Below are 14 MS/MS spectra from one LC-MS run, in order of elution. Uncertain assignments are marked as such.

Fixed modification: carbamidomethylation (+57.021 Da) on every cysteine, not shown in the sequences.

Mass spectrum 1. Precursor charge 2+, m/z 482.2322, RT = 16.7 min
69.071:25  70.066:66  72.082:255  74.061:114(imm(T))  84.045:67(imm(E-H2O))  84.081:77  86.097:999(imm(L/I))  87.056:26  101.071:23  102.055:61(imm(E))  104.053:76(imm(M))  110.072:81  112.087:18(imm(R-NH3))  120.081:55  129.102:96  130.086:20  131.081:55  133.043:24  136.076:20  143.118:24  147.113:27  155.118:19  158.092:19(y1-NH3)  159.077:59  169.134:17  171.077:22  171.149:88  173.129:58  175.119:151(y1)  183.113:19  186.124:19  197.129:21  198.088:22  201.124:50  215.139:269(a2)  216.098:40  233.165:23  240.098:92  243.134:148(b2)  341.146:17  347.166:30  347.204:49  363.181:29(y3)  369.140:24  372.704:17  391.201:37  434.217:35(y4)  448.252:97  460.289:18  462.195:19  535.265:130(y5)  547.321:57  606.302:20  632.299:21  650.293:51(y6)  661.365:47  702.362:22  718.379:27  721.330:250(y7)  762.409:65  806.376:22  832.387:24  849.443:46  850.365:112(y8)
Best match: IEADTAGMR (firm)
Formula: C38H66N12O15S | Mass error: +0.7 ppm
Probable second peptide in the scan: LSTNVTTAR/2 at m/z 481.77, with b2 201.124, y3 347.204, y4 448.252, y5 547.321, y6 661.365, y7 762.409, y8 849.443

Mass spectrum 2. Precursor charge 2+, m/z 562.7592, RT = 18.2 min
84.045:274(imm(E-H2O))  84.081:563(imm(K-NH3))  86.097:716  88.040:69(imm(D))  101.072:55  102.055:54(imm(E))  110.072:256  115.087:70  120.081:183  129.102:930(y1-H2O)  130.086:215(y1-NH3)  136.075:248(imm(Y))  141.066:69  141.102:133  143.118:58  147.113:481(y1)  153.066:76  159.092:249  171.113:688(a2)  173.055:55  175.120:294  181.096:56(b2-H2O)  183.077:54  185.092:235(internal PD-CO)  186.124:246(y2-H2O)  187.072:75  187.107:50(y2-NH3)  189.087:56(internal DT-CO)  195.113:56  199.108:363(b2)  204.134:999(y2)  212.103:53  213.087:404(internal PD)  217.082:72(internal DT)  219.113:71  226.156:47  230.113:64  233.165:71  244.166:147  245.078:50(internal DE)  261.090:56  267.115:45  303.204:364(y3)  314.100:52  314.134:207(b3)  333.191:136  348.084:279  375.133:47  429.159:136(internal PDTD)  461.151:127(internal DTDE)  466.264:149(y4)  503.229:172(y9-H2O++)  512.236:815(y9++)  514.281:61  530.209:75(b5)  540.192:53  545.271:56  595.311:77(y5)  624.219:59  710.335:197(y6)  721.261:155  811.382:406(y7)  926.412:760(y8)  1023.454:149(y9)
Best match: TPDTDEYVGK (firm)
Formula: C48H73N11O20 | Mass error: +0.5 ppm

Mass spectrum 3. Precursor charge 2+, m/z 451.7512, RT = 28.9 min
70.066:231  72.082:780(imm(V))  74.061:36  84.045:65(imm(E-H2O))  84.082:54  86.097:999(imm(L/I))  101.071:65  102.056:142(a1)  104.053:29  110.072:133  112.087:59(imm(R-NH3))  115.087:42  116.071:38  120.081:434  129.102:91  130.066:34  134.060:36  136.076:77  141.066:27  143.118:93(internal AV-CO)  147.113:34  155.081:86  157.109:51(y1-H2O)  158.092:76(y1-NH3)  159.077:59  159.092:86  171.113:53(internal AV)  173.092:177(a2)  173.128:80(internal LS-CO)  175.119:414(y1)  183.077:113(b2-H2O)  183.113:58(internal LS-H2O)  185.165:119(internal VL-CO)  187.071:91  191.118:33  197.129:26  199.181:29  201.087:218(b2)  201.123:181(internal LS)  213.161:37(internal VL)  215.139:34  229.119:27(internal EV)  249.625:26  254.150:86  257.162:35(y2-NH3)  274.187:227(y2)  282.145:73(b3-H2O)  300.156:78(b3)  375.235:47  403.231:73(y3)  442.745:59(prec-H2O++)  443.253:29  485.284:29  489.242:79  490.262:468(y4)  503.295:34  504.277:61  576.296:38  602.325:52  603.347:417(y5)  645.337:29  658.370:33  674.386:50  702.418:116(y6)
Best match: EAVLSEVR (firm)
Formula: C38H67N11O14 | Mass error: +1.1 ppm

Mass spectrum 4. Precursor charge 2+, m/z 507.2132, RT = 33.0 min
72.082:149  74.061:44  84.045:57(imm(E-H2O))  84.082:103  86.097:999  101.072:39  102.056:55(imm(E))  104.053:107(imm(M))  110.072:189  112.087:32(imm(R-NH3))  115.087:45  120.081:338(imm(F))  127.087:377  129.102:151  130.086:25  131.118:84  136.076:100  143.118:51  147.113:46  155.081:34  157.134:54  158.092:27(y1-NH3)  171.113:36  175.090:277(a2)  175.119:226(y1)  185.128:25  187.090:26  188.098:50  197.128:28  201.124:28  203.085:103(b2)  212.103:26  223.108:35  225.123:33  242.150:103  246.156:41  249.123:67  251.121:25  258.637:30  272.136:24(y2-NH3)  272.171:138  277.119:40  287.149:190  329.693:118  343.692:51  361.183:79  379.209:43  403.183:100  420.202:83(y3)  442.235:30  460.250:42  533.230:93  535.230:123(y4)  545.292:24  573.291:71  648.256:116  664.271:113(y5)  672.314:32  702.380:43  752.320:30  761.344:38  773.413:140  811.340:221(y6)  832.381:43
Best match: AMFEDMNR (firm)
Formula: C41H64N12O14S2 | Mass error: +1.2 ppm

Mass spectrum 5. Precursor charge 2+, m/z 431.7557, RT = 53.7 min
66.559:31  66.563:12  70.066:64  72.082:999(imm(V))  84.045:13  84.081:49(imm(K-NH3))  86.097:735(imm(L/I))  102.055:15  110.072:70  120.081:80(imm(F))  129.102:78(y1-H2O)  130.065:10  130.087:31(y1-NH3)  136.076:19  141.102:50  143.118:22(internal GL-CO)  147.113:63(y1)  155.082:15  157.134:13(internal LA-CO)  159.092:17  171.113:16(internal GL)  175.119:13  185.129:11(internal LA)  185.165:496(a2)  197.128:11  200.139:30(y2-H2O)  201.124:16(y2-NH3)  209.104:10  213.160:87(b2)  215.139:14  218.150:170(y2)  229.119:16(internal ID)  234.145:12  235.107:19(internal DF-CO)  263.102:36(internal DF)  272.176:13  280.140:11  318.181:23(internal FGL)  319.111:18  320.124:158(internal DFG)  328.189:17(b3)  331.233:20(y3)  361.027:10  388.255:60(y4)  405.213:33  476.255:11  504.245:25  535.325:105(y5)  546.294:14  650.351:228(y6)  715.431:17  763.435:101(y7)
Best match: VIDFGLAK (tentative); VIDFGIAK (tentative); VLDFGIAK (speculative)
The sequence fits with Ile and with Leu.

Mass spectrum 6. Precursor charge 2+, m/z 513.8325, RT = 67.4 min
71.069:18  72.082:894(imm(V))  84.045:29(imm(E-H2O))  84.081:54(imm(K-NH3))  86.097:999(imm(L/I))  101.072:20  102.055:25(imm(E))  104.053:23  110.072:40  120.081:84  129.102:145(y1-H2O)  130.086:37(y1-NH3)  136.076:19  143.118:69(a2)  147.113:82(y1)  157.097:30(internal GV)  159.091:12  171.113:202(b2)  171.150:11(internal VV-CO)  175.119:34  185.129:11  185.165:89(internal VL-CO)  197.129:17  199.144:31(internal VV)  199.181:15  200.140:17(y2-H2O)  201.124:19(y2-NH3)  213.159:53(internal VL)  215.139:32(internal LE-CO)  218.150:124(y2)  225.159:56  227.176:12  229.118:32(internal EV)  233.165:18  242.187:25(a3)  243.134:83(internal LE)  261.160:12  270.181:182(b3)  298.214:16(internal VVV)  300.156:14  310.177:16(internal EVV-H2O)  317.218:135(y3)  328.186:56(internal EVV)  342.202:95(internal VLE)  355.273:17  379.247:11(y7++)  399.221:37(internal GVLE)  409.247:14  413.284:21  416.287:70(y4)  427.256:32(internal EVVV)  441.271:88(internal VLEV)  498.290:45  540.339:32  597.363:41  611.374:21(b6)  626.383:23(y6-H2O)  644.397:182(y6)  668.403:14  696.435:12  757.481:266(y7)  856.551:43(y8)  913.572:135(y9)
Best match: LGVLEVVVAK (firm)
Formula: C48H87N11O13 | Mass error: +1.9 ppm

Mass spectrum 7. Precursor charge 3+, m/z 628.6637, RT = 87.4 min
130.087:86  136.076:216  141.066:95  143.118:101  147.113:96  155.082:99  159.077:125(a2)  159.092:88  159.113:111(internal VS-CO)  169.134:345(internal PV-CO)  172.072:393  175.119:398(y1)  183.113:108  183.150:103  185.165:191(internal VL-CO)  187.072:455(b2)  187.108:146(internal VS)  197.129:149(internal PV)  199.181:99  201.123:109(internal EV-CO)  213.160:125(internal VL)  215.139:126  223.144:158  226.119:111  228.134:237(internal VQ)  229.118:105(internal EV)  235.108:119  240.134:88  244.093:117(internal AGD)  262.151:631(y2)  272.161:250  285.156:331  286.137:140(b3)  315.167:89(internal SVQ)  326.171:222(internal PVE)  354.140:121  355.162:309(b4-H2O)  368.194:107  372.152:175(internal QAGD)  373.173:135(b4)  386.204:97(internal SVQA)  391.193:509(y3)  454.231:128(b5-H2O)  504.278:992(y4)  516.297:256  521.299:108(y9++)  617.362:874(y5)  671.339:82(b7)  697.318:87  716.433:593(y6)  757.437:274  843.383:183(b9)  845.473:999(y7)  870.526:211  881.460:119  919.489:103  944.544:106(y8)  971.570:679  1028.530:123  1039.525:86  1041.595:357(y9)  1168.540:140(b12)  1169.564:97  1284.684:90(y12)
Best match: GEVSVQAGDPVEVLLESR (firm)
Formula: C80H134N22O30 | Mass error: +3.0 ppm

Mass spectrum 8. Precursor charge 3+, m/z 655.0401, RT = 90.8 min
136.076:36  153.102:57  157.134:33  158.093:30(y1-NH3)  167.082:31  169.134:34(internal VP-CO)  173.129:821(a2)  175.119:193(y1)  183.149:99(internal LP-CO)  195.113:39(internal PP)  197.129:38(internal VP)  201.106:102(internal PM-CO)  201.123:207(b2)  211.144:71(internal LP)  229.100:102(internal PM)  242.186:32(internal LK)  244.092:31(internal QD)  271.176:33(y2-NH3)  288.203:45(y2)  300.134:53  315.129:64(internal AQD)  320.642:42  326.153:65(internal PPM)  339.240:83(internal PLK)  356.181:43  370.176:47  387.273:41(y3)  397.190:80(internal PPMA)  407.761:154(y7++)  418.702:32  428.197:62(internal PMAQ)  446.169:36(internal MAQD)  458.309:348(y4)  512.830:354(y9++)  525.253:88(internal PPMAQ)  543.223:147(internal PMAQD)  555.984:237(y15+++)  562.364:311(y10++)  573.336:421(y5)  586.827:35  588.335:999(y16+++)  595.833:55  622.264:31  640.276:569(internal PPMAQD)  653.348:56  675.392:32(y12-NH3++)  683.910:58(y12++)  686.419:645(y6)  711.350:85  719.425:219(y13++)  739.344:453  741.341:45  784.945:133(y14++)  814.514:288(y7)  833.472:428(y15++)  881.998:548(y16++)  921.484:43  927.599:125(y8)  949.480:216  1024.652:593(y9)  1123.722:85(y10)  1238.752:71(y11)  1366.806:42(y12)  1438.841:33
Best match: SLPPMAQDVPLKLDAVLR (firm)
Formula: C88H151N23O25S | Mass error: +0.6 ppm

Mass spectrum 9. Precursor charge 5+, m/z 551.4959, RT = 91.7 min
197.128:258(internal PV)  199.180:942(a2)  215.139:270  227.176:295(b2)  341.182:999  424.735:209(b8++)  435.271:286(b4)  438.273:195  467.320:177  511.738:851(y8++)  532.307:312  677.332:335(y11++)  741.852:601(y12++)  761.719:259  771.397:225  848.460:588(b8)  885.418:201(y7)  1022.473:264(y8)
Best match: LLAHIANDPVLIEAFLHDEDIHTR selected as M+1 (good)
Formula: C124H194N34O37

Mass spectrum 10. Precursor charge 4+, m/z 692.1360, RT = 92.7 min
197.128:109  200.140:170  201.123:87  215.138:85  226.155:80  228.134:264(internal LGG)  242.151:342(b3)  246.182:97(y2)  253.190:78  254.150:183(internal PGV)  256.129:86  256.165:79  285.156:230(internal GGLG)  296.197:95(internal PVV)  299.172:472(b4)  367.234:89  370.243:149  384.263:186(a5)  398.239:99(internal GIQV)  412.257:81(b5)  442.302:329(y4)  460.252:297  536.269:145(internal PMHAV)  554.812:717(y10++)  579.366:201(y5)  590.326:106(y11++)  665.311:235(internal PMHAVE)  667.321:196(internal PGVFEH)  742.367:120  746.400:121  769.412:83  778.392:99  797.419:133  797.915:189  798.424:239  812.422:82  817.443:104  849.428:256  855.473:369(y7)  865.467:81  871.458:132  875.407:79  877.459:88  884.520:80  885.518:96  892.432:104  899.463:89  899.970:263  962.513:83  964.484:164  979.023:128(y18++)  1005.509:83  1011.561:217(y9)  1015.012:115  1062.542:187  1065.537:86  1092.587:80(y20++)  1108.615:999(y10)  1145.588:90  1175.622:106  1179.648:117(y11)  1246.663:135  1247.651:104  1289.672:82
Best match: ALGGLGIQVPMHAVEIAPGVFEHPVVK (good)
Formula: C128H205N33O33S | Mass error: +1.8 ppm

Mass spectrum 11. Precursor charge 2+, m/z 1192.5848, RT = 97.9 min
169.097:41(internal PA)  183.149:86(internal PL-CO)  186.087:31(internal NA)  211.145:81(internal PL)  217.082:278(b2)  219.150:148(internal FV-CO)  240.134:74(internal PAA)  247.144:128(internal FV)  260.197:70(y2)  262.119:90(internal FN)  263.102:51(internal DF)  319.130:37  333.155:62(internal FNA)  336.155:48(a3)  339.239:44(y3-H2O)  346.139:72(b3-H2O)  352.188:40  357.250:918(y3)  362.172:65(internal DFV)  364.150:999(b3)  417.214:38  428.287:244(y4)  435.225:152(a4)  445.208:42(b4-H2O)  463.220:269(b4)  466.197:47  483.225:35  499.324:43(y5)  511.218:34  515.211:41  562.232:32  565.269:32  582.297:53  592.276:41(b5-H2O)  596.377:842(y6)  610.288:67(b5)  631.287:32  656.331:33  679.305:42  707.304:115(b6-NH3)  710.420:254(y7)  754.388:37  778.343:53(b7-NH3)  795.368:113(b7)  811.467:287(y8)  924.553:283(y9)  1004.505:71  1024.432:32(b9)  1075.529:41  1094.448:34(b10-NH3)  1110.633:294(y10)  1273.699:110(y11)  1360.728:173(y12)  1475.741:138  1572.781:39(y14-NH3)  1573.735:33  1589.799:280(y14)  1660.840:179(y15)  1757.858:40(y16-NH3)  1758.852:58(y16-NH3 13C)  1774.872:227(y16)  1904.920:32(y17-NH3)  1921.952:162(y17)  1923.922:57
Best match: TDFVFNANDSYWLTNPAAPLK (firm)
Formula: C111H158N26O33 | Mass error: +2.8 ppm

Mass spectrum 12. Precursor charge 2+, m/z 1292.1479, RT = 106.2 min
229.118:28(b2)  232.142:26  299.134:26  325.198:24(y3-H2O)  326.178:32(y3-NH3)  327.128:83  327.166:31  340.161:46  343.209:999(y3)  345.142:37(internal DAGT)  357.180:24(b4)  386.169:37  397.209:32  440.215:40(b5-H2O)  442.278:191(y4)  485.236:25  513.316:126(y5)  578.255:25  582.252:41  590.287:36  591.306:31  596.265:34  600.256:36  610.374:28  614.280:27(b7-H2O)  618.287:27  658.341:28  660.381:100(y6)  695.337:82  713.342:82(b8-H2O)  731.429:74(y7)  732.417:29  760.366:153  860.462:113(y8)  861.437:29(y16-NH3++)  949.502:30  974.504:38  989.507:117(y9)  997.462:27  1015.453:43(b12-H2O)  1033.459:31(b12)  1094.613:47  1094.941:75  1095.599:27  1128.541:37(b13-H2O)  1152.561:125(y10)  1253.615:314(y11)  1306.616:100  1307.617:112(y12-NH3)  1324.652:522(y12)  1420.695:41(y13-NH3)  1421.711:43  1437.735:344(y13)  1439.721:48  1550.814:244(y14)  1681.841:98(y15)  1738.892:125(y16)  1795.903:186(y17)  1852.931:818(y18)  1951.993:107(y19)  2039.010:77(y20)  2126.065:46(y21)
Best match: IDAGTSSVGGGMLLATYEEAFAVPAR (firm)
Formula: C113H179N29O38S | Mass error: +4.9 ppm

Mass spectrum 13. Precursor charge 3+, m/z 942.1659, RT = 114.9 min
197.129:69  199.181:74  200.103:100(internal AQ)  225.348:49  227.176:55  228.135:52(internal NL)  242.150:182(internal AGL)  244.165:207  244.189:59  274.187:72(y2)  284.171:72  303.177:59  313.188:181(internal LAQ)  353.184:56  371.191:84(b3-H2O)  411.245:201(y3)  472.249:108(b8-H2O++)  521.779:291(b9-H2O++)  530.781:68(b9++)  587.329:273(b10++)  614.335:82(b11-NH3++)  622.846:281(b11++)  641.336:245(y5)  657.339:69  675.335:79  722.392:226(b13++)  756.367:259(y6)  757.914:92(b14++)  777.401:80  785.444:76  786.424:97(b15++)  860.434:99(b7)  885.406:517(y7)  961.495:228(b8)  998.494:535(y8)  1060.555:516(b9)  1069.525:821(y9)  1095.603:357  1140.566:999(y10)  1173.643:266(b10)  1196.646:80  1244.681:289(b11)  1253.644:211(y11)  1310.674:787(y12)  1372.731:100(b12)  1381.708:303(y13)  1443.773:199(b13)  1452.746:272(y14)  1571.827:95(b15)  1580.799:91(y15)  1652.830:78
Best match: TRMPFNLTVLAQAAGLAALEDTEHVR (firm)
Formula: C123H202N36O38S | Mass error: +2.0 ppm

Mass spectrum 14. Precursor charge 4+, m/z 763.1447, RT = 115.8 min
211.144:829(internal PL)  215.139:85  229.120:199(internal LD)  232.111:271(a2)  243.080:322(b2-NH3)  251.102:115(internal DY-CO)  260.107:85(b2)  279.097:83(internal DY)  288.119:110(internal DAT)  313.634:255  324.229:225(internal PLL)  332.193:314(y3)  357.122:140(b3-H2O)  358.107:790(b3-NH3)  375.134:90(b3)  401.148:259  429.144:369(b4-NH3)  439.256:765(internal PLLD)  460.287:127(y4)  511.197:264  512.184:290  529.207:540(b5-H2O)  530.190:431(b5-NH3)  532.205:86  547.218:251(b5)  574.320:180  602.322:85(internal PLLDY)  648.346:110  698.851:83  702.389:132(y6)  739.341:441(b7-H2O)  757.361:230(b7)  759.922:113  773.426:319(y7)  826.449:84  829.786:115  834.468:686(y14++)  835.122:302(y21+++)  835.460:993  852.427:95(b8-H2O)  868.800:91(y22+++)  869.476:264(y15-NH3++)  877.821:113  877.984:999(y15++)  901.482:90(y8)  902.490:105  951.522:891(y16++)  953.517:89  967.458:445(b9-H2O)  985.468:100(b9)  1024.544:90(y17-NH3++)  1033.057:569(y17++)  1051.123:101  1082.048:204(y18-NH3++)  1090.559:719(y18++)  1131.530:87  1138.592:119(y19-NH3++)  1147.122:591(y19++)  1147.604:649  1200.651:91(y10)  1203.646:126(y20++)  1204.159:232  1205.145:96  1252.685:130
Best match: QMDATPLLDYFSPLRTWLQAQNKGQK (firm)
Formula: C137H213N37O40S | Mass error: +0.2 ppm

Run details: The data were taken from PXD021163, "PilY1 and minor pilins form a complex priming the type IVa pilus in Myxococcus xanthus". Sample from Myxococcus xanthus DK 1622. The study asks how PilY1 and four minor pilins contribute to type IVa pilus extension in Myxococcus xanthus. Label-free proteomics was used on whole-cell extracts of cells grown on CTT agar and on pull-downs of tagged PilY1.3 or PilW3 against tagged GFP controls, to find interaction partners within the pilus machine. Peptides were generated by digestion with trypsin. Tandem mass spectra were obtained on Q Exactive.